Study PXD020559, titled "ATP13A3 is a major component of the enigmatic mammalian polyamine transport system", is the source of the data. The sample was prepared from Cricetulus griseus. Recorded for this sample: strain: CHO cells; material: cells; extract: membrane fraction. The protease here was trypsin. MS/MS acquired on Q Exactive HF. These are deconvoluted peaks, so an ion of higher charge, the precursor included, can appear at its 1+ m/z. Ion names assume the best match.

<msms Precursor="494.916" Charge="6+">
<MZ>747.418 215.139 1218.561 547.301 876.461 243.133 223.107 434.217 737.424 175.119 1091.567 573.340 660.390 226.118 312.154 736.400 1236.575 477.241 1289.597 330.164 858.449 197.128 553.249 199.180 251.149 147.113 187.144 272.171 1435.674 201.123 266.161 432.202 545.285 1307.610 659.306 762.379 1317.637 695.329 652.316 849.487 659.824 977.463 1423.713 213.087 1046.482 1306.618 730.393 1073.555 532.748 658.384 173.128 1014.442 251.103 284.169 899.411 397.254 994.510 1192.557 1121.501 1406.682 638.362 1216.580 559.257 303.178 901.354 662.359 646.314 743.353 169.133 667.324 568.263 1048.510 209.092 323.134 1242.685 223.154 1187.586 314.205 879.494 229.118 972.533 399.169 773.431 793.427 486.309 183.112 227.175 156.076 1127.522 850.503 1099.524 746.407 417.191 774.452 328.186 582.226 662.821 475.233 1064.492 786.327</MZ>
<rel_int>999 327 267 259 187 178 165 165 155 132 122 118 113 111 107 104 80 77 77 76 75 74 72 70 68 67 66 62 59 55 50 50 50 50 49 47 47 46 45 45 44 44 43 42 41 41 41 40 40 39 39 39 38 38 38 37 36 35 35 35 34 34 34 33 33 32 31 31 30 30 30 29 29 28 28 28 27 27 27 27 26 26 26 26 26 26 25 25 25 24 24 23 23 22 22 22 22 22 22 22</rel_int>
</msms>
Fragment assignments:
1091.57	y9
197.13	b2
147.11	y1
266.16	y2-H2O
1317.64	b13-H2O
695.33	b14-NH3^2
652.32	b6
977.46	b19-NH3^2
1073.56	y9-H2O
284.17	y2
397.25	y3
994.51	y8
1406.68	b14
1216.58	b12-H2O
169.13	a2
1187.59	y10-H2O
879.49	y7
Possible peptides:
1. VPGNFHVSTHSATAQPQNPDMTHIIHK | 0.90
PTMs: none
Formula: C129H198N40O39S
Theoretical neutral mass: 2963.4461 Da
Matched intensity: 12%
Bond coverage: 9 of 26
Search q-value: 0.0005
Observed mass: 2963.452 Da
Residues the ladder does not order: V1-P2, G3-H6, V7-A14, Q15-N18, M21-I24